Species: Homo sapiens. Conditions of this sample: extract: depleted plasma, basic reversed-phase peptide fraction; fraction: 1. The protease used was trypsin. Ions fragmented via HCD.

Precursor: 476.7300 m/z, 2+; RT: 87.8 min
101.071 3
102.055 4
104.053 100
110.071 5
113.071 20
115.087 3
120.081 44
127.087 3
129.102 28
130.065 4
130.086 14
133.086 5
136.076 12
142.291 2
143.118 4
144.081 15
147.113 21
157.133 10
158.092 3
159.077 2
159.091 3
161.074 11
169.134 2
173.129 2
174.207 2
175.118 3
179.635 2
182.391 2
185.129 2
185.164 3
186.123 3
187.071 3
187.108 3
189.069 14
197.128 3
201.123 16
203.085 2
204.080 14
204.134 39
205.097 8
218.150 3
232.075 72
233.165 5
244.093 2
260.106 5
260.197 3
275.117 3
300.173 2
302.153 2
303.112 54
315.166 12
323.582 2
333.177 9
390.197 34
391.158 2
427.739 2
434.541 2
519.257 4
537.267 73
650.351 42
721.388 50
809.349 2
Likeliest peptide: (carb)-GMALFGEGK
ID confidence: almost certain
Theoretical neutral mass: 951.4484 Da; Precursor mass error: -3.1 ppm; Share of listed intensity explained: 79%; Bond coverage: 7 of 8; Source protein: Apolipoprotein B-100 (APOB, P04114); Observed mass: 951.445 Da
Ion assignments: y1 = 147.113; y2 = 204.134; y3 = 333.177; y4 = 390.197; y5 = 537.267; y6 = 650.351; y7 = 721.388; b2 = 232.075; b3 = 303.112; y1-H2O = 129.102; y1-NH3 = 130.086; y2-H2O = 186.123; y2-NH3 = 187.108; y3-H2O = 315.166; y5-H2O = 519.257; a2 = 204.080; a3 = 275.117; internal-AL-CO = 157.133; internal-GE-CO = 159.077; internal-AL = 185.129; internal-GE = 187.071; internal-MA = 203.085; internal-FG = 205.097; internal-GEG = 244.093; internal-FGEG = 391.158; imm. E = 102.055; imm. M = 104.053; imm. F = 120.081